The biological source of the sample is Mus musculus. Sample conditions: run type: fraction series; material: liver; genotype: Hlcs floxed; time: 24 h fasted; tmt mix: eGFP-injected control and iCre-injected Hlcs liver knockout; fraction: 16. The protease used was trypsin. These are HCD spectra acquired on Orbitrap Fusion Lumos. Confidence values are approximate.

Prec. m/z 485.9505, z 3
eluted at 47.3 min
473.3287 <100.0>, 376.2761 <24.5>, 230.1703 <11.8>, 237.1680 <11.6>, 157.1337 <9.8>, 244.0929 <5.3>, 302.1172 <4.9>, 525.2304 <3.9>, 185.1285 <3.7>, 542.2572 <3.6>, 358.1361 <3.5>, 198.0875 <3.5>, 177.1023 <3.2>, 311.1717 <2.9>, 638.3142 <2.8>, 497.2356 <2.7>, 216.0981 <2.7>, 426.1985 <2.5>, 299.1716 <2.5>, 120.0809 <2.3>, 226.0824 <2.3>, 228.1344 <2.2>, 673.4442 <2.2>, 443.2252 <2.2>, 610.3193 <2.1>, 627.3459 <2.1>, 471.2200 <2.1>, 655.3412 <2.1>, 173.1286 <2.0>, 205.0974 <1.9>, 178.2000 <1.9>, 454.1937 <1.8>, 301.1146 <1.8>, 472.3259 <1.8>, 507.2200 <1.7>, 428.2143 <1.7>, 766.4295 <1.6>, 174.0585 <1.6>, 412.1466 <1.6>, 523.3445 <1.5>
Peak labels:
a2 157.1337
b2 185.1285
QS-H2O internal 198.0875
QS internal 216.0981
NE-H2O internal 226.0824
LN internal 228.1344
cleaved tag 230.1703
y2 2+ 237.1680
NE internal 244.0929
b3 299.1716
NEG internal 301.1146
NEGG internal 358.1361
y1 376.2761
b4 428.2143
y2 473.3287
b6-NH3 525.2304
b6 542.2572
a7 627.3459
b7-NH3 638.3142
b7 655.3412
y4 673.4442
Sequences that fit:
* ALNEGGLQSIPK(tmt), 0.99
Mods: a TMT 6/10/11-plex tag on K12
Chemical formula: C61[13C]4H111N16[15N]O20
Error: +0.1 ppm
Protein: Electron transfer flavoprotein-ubiquinone oxidoreductase, mitochondrial (Etfdh, Q921G7)
Position in protein: 364-375
Order not shown by the fragments: A1-L2, S9-I10